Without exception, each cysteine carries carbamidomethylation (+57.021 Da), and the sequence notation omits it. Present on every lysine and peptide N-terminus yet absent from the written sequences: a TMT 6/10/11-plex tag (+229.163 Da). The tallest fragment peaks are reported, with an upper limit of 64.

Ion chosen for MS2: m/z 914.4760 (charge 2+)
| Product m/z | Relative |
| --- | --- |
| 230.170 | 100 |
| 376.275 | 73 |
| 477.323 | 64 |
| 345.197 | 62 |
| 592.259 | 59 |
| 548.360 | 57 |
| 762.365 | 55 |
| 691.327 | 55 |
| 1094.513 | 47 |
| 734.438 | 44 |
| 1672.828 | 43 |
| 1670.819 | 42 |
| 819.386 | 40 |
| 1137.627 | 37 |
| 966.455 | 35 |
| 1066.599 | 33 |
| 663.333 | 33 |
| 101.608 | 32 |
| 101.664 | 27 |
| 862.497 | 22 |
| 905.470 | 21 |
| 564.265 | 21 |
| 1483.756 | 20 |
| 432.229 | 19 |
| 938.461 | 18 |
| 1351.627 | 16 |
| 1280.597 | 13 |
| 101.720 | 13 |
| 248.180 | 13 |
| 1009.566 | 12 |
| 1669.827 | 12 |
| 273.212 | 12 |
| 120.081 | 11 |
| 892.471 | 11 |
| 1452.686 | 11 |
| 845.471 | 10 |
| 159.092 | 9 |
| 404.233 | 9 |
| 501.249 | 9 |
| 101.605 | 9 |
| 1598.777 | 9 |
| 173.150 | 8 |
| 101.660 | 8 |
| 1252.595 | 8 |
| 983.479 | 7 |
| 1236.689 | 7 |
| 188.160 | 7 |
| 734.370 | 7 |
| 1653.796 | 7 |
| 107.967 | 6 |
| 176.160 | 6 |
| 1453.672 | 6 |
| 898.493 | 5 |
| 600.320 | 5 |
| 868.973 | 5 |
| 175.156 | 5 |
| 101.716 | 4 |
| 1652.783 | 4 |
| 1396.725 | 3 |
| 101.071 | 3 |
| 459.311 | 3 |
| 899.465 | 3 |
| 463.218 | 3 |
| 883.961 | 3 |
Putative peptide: DSCVAGFQWATK [99%]
Molecular formula: C76[13C]8H128N18[15N]2O23S | Calculated mass: 1826.9391 Da | Precursor error: -0.9 ppm | Matched intensity: 74% | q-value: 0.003 | Source protein: Elongation factor 2 (EF2, I0CF14) | Position in protein: 663-674 | Precursor neutral mass: 1826.937 Da
Fragment ions: 101.071 imm Q, 120.081 imm F, 159.092 imm W, 230.170 intact tag, 345.197 b1, 376.275 y1, 404.233 a2, 432.229 b2, 459.311 y2-H2O, 477.323 y2, 548.360 y3, 564.265 a3, 592.259 b3, 663.333 a4, 691.327 b4, 734.370 a5, 734.438 y4, 762.365 b5, 819.386 b6, 845.471 y5-NH3, 862.497 y5, 905.470 parent-H2O^2, 938.461 a7, 966.455 b7, 1009.566 y6, 1094.513 b8, 1137.627 y8, 1236.689 y9, 1252.595 a9, 1280.597 b9, 1351.627 b10, 1396.725 y10, 1452.686 b11, 1483.756 y11

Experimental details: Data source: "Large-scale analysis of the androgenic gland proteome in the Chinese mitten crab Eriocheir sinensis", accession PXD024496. The sample was prepared from Eriocheir sinensis. Conditions of this sample: material: androgenic gland. enzyme=trypsin. Acquisition details: instrument Q Exactive HF, fragmentation HCD.